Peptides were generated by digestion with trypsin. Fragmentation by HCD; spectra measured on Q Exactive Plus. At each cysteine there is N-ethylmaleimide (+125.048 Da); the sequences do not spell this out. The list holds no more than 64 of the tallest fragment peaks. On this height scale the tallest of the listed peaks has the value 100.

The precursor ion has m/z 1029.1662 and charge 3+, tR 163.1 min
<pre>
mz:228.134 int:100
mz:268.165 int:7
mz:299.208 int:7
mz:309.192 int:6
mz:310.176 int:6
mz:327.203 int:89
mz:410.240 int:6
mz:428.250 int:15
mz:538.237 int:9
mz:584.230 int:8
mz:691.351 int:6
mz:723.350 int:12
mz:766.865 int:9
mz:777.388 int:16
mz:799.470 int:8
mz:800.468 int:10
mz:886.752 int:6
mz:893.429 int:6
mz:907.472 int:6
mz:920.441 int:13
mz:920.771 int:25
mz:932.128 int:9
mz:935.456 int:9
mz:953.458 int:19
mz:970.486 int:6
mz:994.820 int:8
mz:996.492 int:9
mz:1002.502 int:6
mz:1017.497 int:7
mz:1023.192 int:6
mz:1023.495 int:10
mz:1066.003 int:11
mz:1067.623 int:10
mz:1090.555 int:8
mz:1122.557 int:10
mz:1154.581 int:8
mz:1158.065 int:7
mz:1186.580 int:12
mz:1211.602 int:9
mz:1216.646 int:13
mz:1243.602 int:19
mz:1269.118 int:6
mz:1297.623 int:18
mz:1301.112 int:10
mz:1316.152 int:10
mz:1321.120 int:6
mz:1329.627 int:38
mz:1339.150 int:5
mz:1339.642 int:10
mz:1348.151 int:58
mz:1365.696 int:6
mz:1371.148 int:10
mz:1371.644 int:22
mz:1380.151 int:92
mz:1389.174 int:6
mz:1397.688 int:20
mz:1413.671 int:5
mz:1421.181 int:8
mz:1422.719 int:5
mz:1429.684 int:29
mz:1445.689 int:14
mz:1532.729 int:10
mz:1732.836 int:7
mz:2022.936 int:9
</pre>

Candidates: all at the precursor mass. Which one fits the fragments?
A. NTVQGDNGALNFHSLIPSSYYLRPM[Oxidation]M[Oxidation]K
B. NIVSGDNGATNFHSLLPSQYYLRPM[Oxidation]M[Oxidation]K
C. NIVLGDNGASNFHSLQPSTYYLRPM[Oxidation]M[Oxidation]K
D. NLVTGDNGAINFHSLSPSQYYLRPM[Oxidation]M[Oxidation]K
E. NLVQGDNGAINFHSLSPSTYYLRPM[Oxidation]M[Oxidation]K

Choose D, NLVTGDNGAINFHSLSPSQYYLRPM[Oxidation]M[Oxidation]K.

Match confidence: near certain
Labelled peaks:
228.134 b2+
299.208 a3+
309.192 b3-H2O+
310.176 b3-NH3+
327.203 b3+
410.240 b4-H2O+
428.250 b4+
538.237 y4+
691.351 y11-CH4SO++
723.350 y11++
766.865 y12++
777.388 b15++
920.441 y24+++
920.771 y24+++ isotope
935.456 y15++
953.458 y7-NH3+
970.486 y7+
1023.495 prec-NH3+++
1066.003 y17++
1090.555 y18-CH4SO++
1122.557 y18++
1154.581 y20-CH4SO++
1158.065 y19++
1186.580 y20++
1211.602 y21-CH4SO++
1243.602 y21++
1269.118 y22-CH4SO++
1297.623 y23-CH4SO++
1301.112 y22++
1321.120 y23-NH3++
1329.627 y23++
1348.151 y24-CH4SO++
1371.148 y24-H2O++
1371.644 y24-NH3++
1380.151 y24++
1397.688 y25-CH4SO++
1421.181 y25-NH3++
1429.684 y25++
1445.689 y11+
1532.729 y12+
1732.836 y14+